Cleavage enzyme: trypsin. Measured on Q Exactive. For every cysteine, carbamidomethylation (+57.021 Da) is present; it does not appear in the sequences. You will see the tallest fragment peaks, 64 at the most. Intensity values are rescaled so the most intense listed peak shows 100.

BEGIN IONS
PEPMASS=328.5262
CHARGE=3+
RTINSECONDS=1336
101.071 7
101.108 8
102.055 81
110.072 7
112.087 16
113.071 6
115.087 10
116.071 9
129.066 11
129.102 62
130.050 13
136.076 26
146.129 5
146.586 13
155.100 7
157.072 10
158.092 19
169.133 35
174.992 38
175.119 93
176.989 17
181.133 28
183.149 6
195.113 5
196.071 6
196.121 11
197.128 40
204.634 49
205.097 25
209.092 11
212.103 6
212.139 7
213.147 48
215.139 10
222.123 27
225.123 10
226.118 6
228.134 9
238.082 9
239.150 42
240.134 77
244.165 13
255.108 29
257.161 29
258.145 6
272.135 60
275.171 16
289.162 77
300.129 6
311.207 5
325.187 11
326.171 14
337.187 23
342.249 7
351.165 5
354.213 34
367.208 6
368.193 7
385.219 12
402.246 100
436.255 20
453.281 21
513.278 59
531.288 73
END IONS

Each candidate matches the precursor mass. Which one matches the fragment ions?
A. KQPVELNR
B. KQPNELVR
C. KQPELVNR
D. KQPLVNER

Which one? A, KQPVELNR.

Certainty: 0.99
Marked peaks: 101.071 [immonium Q], 101.108 [a1], 102.055 [immonium E], 112.087 [immonium R-NH3], 158.092 [y1-NH3], 169.133 [internal-PV-CO], 175.119 [y1], 197.128 [internal-PV], 226.118 [internal-QP], 228.134 [internal-LN], 239.150 [b2-H2O], 240.134 [b2-NH3], 257.161 [b2], 272.135 [y2-NH3], 289.162 [y2], 325.187 [internal-QPV], 326.171 [internal-PVE], 337.187 [b3-NH3], 354.213 [b3], 385.219 [y3-NH3], 402.246 [y3], 436.255 [b4-NH3], 453.281 [b4], 513.278 [y4-H2O], 531.288 [y4]